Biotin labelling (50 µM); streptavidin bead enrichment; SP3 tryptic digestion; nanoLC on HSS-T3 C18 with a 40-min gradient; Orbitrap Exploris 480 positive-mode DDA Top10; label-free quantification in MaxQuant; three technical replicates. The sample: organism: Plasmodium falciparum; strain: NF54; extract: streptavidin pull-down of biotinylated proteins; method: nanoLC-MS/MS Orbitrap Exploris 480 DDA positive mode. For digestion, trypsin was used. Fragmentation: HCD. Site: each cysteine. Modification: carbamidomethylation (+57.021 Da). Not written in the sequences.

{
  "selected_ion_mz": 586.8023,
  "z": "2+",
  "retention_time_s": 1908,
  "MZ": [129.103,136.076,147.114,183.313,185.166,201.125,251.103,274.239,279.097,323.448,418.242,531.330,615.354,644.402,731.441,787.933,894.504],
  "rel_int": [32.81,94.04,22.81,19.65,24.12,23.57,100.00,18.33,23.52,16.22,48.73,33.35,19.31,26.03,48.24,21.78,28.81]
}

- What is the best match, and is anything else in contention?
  {"DYYSILGVSR": "near certain"}

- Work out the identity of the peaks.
  251.103 a2, 136.076 imm(Y), 418.242 y4, 731.441 y7, 531.330 y5, 894.504 y8, 644.402 y6, 201.125 internal SI, 279.097 b2

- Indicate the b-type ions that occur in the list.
  b2.